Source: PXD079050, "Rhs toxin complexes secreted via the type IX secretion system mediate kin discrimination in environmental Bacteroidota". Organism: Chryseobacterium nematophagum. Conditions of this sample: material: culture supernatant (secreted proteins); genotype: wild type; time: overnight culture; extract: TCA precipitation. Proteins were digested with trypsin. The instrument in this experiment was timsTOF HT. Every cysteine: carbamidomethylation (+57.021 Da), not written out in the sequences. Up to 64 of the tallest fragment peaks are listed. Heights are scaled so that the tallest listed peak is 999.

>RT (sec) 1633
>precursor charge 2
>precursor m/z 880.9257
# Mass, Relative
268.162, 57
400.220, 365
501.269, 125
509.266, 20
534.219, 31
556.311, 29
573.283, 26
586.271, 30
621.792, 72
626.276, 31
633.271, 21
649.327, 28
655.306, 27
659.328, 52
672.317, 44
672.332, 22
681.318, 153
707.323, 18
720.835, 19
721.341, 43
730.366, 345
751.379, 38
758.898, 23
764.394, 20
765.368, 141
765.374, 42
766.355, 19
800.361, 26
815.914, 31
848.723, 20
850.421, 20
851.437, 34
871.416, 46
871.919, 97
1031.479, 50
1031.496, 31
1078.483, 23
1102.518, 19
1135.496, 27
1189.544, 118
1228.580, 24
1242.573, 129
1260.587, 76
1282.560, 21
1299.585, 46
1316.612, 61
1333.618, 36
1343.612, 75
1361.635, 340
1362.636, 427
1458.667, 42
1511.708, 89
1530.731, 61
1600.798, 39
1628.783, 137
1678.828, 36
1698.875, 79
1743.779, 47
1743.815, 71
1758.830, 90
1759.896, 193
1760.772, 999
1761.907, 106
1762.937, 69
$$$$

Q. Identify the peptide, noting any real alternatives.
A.
- RGTVMNAPM(ox)NTATPAVN - 99%

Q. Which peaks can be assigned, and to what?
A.
400.22: y4
501.27: y5
586.27: b11-H2O²⁺
621.79: b12-H2O²⁺
659.33: b6
672.32: b13-H2O²⁺
681.32: b13²⁺
720.84: b14-H2O²⁺
721.34: b14-NH3²⁺
730.37: b7
765.37: b15²⁺
871.92: parent-H2O²⁺
1031.48: y10
1102.52: y11
1189.54: b11
1242.57: b12-H2O
1260.59: b12
1343.61: b13-H2O
1361.64: b13
1362.64: b13+i
1458.67: b14
1511.71: b15-H2O
1600.80: a16
1628.78: b16

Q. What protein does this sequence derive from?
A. DUF4890 domain-containing protein (D1632_04340, A0A3M7LFU1), residues 135 to 151.

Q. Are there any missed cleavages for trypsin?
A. Yes, 1; the enzyme did not cut after R1.